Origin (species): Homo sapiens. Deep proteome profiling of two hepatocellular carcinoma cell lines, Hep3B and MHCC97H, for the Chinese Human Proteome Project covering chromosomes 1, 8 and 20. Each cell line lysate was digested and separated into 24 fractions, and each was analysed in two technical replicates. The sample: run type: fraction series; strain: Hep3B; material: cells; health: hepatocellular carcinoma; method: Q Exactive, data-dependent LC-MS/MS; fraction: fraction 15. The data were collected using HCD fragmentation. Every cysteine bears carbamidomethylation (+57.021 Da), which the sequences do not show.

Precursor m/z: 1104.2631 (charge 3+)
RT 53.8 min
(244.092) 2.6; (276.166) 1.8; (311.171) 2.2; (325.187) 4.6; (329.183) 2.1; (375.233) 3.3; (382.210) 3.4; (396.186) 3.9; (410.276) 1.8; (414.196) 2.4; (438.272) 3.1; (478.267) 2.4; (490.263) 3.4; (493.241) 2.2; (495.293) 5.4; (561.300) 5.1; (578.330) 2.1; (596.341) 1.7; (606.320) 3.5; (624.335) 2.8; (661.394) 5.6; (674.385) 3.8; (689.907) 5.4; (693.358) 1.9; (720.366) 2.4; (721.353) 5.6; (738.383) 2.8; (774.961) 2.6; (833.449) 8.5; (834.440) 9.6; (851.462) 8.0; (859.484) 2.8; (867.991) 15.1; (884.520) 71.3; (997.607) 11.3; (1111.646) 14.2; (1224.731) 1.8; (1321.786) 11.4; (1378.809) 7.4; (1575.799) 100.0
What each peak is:
| m/z | ion |
|---|---|
| 244.092 | EGG internal |
| 276.166 | y2 |
| 325.187 | PLN internal |
| 329.183 | y6-NH3++ |
| 375.233 | y3 |
| 382.210 | GPLN internal |
| 438.272 | PLNI internal |
| 490.263 | y4 |
| 561.300 | y5 |
| 661.394 | y12++ |
| 674.385 | y6 |
| 689.907 | y13++ |
| 774.961 | y15++ |
| 859.484 | y17-NH3++ |
| 867.991 | y17++ |
| 884.520 | y8 |
| 997.607 | y9 |
| 1111.646 | y10 |
| 1224.731 | y11 |
| 1321.786 | y12 |
| 1378.809 | y13 |
Best hit: (pyro)-QFTHLAWINTPRKEGGLGPLNIPLLADVTR
Posterior probability: 90%
Alternatives: none
Modifications: cyclisation to pyroglutamate on the N-terminus
Elemental formula: C152H240N42O41
Theoretical neutral mass: 3309.7986 Da
Residues the ladder does not order: Q1-K13, E14-G15, G16-L17, P23-L24, T29-R30